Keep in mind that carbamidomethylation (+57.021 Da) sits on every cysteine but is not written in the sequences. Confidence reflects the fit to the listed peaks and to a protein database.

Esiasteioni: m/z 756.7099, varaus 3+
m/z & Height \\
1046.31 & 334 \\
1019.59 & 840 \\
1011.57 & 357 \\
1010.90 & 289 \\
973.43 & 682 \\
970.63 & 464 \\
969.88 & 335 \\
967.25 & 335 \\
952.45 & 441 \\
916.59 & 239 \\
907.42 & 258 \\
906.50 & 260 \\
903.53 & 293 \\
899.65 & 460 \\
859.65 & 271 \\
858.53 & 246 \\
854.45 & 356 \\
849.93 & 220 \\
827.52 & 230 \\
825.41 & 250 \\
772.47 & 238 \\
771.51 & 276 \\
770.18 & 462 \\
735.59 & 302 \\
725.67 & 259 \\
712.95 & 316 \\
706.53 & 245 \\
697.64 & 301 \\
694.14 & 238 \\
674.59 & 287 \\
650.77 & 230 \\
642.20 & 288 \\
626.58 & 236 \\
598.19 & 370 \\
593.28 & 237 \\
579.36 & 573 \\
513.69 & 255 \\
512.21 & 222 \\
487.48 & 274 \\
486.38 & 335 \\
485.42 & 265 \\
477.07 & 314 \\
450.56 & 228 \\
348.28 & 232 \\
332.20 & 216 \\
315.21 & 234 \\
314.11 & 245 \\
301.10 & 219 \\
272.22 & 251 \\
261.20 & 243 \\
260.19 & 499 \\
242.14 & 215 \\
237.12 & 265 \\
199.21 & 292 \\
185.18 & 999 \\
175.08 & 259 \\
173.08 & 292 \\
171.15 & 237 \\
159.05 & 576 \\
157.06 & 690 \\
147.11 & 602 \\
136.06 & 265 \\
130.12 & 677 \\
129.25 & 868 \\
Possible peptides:
* IASAM[Oxidation]AHDEGWLAEHM[Oxidation]LILK: almost certain
Modifications: oxidation on M5 and oxidation on M16 | Precursor mass error: +0.0 ppm | Intensity explained: 25% | Backbone bonds with an ion: 9 of 19 | Protein: Phosphoenolpyruvate carboxykinase [GTP] (pckG, A0QP32) | Location: 235-254
Ions assigned:
  185.18 b2
  157.06 a2
  147.11 y1
  159.05 imm. W
  260.19 y2
  970.63 y8
  899.65 y7
  854.45 y14++
  486.38 y4
  272.22 b3
  593.28 b11++

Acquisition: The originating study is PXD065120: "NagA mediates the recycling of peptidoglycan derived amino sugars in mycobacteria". Organism of origin: Mycolicibacterium smegmatis. The sample: material: whole cells; medium: Middlebrook 7H9; time: mid-exponential phase (OD600 0.8); genotype: nagA deletion mutant. The protease used was trypsin. Measured on Orbitrap Fusion. Fragment tolerance: 0.5 m/z.